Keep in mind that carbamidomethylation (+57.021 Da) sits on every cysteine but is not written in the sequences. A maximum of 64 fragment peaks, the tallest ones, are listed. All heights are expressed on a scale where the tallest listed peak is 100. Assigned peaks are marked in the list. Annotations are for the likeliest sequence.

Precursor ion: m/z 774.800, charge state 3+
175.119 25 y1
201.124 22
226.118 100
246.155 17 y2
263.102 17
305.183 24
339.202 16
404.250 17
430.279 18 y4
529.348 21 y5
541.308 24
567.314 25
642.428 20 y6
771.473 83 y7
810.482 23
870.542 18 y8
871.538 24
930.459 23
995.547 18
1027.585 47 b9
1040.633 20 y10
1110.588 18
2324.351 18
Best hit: KLFALEVPEIAAGLVEIVALAR
Estimated confidence: 90%
Modifications: none
Calculated mass: 2321.3723 Da
Matched intensity: 42%
From protein: Transcription termination factor NusA (nusA, A0ACD4B228)
Protein positions: 188-209
Order taken from the database: K1-E9, I10-A12, G13-L14, A19-L20
Likely co-fragmented peptide: GIPQIEVTFDIDANGIVHVSAK (3+, m/z 775.08): y3 305.18, y4 404.25, y5 541.31, y8 810.48, y11 1110.59

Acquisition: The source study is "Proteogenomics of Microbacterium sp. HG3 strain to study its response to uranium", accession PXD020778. Sample origin: Microbacterium sp. Sample conditions: strain: HG3. Enzyme used for proteolysis: trypsin. The data come from Q Exactive HF.